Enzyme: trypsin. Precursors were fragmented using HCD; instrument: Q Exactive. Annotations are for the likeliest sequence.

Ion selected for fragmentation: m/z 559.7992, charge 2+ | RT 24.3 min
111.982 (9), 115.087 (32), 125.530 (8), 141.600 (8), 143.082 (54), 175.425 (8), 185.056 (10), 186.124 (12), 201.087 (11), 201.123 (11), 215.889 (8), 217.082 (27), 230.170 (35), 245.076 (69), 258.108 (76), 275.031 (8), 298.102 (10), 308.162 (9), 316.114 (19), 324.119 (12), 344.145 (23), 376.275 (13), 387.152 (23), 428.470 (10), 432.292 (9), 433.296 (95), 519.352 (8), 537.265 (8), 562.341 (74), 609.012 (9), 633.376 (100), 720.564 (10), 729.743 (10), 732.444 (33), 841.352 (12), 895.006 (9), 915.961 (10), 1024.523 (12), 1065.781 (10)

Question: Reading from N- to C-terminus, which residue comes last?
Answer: Lysine, symbol K.

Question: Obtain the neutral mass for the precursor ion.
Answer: The expression (m/z − 1.00728) × 2 evaluates to 1117.584 Da.

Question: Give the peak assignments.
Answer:
  376.275 y1 +K[+229.1629]
  433.296 y2 +G
  562.341 y3 +E
  633.376 y4 +A
  732.444 y5 +V
  143.082 b2 +AA
  258.108 b3 +D
  387.152 b4 +E
  115.087 a2
  201.087 int(AE)
  217.082 int(DE-CO)
  245.076 int(DE)
  298.102 int(ADE-H2O)
  316.114 int(ADE)
  344.145 int(DEV)
  230.170 tag ion

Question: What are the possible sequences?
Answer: AADEVAEGK[+229.1629]
Probability correct: 0.99

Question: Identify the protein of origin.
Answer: Fumarate hydratase, mitochondrial (FH, G1TUE0), residues 121 to 129.

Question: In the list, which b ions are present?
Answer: b2, b3 and b4.

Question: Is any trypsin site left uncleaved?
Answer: No missed cleavages.